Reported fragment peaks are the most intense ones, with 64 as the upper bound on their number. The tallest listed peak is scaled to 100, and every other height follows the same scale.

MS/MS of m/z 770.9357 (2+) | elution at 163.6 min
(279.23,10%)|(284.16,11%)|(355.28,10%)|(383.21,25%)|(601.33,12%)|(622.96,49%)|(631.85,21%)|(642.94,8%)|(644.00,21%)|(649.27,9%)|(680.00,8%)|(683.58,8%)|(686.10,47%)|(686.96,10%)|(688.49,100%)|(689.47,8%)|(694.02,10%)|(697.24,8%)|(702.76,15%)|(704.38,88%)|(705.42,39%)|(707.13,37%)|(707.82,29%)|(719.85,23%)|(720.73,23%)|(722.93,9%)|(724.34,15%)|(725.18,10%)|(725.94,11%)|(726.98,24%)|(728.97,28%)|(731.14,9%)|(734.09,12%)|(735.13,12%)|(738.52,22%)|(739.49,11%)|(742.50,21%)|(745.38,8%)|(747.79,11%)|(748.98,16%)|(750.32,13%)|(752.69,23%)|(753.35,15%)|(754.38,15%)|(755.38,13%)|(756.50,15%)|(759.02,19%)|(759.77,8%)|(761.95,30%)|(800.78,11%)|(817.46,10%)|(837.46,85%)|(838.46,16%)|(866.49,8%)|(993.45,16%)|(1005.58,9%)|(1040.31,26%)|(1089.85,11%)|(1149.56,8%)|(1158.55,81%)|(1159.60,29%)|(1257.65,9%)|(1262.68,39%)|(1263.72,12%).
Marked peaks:
279.23: y2
704.38: y7
817.46: y8
1158.55: y11
1257.65: y12
284.16: b3
383.21: b4
724.34: b7
837.46: b8
1005.58: b10
1149.56: b12
1262.68: b13
355.28: a4
761.95: p-H2O++
705.42: y7 M+1
838.46: b8 M+1
1159.60: y11 M+1
1263.72: b13 M+1
Top candidate: VALVPEDIPAGSIIF
Confidence: confident
Modified residues: none; Theoretical neutral mass: 1539.8548 Da; Mass error: +1.3 ppm; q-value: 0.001; Protein match: Cadherin-related family member 1 (CDHR1, Q96JP9); Protein's organism: Homo sapiens

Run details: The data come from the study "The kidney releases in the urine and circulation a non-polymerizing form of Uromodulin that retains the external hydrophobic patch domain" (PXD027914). The sample was sourced from Homo sapiens. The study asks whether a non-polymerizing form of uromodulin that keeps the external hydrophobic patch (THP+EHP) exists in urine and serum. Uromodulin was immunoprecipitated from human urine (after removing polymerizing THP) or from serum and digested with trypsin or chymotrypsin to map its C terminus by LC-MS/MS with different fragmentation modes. The peptides come from proteins digested with chymotrypsin. Fragmentation was done with CID. Fragment m/z values are accurate only to about 0.5.